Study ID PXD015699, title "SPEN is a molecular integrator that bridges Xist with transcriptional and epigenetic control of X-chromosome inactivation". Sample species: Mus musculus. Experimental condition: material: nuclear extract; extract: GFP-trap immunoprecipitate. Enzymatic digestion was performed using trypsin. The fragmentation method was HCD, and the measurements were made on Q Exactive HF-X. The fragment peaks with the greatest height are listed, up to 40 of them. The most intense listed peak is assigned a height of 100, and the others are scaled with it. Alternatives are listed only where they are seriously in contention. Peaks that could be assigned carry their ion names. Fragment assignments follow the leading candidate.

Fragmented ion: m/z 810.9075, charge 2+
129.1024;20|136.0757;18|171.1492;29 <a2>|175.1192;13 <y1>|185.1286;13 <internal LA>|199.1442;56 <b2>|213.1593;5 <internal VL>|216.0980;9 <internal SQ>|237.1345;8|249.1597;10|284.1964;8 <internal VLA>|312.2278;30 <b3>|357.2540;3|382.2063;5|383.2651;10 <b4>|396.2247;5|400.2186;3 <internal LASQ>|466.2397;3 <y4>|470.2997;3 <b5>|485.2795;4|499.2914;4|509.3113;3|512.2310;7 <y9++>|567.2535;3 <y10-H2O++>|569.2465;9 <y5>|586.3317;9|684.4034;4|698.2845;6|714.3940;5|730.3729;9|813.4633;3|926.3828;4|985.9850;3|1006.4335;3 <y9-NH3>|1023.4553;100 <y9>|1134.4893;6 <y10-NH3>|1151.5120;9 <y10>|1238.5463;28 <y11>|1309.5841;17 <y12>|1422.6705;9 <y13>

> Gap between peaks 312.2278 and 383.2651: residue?
Observed difference: 71.0373. Matching residue: alanine (A). Residue mass: 71.0371.

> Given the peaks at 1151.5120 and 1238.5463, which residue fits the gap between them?
The spacing of 87.0343 matches serine (S), whose residue mass is 87.0320.

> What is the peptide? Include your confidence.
{"VVLASQPDLECGFSR": "99%"}